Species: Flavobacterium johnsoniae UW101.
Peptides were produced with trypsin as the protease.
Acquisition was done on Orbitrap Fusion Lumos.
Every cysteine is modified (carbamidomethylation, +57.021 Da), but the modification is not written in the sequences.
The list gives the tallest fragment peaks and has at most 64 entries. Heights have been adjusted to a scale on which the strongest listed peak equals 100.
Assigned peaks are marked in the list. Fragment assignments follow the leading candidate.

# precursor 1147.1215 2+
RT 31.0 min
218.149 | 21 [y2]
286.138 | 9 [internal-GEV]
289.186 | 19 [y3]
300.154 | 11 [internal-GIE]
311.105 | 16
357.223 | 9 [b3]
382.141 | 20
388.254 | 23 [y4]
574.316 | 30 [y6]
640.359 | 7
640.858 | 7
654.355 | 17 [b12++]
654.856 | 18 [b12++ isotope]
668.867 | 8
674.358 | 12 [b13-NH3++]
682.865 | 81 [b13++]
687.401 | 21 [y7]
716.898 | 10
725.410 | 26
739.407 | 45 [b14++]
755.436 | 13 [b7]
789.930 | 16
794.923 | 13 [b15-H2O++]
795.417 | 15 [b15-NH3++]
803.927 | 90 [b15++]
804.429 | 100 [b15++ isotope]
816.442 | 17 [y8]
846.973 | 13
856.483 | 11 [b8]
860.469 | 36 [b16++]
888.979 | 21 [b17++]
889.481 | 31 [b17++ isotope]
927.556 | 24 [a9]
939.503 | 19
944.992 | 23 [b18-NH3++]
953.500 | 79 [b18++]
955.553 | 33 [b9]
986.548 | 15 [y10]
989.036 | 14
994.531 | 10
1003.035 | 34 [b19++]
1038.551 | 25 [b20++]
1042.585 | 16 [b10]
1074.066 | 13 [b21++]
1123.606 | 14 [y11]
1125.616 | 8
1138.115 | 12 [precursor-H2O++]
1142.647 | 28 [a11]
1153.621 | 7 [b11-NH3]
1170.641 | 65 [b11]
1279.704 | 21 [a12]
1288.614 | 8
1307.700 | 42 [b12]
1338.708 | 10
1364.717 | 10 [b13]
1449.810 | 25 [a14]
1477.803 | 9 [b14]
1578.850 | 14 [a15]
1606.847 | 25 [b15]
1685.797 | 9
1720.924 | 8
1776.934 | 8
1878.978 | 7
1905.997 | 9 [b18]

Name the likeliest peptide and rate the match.
RLSPSLTTVSQHGIEIGEVAAK [confident]